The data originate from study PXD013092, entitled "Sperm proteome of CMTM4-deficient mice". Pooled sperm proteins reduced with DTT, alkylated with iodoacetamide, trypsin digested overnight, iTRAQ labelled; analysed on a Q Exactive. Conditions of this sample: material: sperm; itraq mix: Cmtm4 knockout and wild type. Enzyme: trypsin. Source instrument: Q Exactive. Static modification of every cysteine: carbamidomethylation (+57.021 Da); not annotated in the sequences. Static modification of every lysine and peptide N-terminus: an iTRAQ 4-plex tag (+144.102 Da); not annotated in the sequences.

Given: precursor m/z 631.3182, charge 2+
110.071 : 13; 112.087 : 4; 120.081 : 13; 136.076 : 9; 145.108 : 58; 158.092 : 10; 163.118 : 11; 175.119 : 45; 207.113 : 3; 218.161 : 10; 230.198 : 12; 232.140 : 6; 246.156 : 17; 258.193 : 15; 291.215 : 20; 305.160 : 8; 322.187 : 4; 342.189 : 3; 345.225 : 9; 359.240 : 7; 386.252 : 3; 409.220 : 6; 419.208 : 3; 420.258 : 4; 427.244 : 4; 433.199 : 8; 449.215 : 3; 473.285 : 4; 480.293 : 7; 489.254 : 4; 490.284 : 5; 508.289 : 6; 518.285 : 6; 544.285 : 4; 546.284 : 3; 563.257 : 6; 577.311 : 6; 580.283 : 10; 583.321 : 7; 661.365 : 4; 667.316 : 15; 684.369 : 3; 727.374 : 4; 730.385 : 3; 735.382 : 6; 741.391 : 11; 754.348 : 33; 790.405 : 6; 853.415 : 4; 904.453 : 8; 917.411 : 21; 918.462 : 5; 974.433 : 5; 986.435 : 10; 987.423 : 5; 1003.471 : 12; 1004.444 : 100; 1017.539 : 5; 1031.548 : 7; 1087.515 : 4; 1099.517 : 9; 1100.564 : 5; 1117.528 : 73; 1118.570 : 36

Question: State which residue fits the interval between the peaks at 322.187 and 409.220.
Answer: Spacing 87.033 -> serine (S), residue mass 87.032.

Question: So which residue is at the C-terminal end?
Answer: R (arginine).

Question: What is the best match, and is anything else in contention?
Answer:
- ISYSSGGGSFR: near certain

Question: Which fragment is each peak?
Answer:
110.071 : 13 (?); 112.087 : 4 (imm. R-NH3); 120.081 : 13 (imm. F); 136.076 : 9 (imm. Y); 145.108 : 58 (cleaved tag); 158.092 : 10 (y1-NH3); 163.118 : 11 (?); 175.119 : 45 (y1); 207.113 : 3 (?); 218.161 : 10 (?); 230.198 : 12 (a1); 232.140 : 6 (?); 246.156 : 17 (?); 258.193 : 15 (b1); 291.215 : 20 (?); 305.160 : 8 (y2-NH3); 322.187 : 4 (y2); 342.189 : 3 (?); 345.225 : 9 (b2); 359.240 : 7 (?); 386.252 : 3 (?); 409.220 : 6 (y3); 419.208 : 3 (?); 420.258 : 4 (?); 427.244 : 4 (?); 433.199 : 8 (?); 449.215 : 3 (y4-NH3); 473.285 : 4 (?); 480.293 : 7 (a3); 489.254 : 4 (?); 490.284 : 5 (?); 508.289 : 6 (b3); 518.285 : 6 (?); 544.285 : 4 (?); 546.284 : 3 (?); 563.257 : 6 (y6-NH3); 577.311 : 6 (b4-H2O); 580.283 : 10 (y6); 583.321 : 7 (?); 661.365 : 4 (?); 667.316 : 15 (y7); 684.369 : 3 (?); 727.374 : 4 (?); 730.385 : 3 (?); 735.382 : 6 (?); 741.391 : 11 (?); 754.348 : 33 (y8); 790.405 : 6 (?); 853.415 : 4 (b8); 904.453 : 8 (?); 917.411 : 21 (y9); 918.462 : 5 (?); 974.433 : 5 (?); 986.435 : 10 (y10-H2O); 987.423 : 5 (y10-NH3); 1003.471 : 12 (?); 1004.444 : 100 (y10); 1017.539 : 5 (?); 1031.548 : 7 (?); 1087.515 : 4 (b10); 1099.517 : 9 (?); 1100.564 : 5 (?); 1117.528 : 73 (?); 1118.570 : 36 (?)

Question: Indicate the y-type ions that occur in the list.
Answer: y1, y2, y3, y6, y7, y8, y9 and y10.